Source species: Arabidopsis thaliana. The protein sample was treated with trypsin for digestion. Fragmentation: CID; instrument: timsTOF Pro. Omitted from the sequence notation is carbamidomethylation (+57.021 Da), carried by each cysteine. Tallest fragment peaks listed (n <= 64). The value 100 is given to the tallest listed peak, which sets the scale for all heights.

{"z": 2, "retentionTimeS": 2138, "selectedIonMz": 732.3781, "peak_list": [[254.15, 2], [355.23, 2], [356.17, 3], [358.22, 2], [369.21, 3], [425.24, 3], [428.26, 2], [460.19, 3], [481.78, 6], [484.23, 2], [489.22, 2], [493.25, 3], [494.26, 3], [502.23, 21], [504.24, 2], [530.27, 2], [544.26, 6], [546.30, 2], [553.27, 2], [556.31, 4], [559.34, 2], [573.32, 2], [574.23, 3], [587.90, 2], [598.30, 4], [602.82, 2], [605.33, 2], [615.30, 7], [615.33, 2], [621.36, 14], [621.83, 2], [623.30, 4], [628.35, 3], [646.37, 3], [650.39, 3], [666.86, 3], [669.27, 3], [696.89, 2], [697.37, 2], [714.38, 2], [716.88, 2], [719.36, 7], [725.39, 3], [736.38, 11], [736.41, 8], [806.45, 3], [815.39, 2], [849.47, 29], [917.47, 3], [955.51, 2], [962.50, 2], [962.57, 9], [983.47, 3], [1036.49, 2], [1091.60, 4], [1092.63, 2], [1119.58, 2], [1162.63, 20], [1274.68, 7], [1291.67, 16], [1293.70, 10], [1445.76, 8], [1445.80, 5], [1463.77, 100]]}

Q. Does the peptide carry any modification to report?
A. The answer is no.

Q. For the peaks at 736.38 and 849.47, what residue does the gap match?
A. Difference 113.09, in line with leucine or isoleucine (L/I) (residue mass 113.08).

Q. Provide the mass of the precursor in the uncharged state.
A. 1462.742 Da; that is (m/z − 1.00728) times 2.

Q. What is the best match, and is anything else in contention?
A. ATEAEILDKFGNR, probability 0.99

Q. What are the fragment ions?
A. y4 at 493.25 | y5 at 621.36 | y6 at 736.38 | y7 at 849.47 | y7++ at 425.24 | y8 at 962.57 | y8++ at 481.78 | y9 at 1091.60 | y9++ at 546.30 | y10 at 1162.63 | y11 at 1291.67 | b5 at 502.23 | b6 at 615.30 | y6-NH3 at 719.36 | prec at 1463.77